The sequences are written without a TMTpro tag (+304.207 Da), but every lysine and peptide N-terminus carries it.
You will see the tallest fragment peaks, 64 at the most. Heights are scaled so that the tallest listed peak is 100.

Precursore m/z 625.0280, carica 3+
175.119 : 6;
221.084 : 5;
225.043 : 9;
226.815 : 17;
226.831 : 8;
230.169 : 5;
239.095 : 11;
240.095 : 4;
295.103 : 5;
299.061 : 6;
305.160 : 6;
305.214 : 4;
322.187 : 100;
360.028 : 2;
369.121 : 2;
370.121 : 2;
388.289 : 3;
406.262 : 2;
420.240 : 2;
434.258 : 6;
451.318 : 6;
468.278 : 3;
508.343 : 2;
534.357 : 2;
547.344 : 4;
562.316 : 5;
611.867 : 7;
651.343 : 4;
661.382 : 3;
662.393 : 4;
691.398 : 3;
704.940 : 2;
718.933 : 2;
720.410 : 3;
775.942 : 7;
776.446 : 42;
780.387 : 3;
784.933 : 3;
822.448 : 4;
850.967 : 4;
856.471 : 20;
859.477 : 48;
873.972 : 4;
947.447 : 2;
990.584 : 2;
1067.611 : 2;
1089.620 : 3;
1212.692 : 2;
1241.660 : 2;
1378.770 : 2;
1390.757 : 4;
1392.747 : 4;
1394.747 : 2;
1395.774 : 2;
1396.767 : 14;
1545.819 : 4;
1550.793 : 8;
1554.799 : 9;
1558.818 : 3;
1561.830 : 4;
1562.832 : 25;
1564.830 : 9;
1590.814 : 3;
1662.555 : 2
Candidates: {"EQVKETLDFR": 0.99}
Modified residues: only the fixed ones
Mass error: +1.0 ppm
Share of listed intensity explained: 41%
Cleavages seen: 9 of 9
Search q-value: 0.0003
Peaks accounted for: 175.119 y(1); 305.160 y(2)-17; 305.214 cleaved tag; 322.187 y(2); 406.262 a(1); 434.258 b(1); 547.344 b(4)^2+; 562.316 b(2); 611.867 b(5)^2+; 651.343 y(5); 661.382 b(3); 662.393 b(6)^2+; 718.933 b(7)^2+; 720.410 y(9)^2+; 776.446 b(8)^2+; 780.387 y(6); 1212.692 y(7)

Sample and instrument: Protease: trypsin. Spectra were acquired on Orbitrap Fusion Lumos.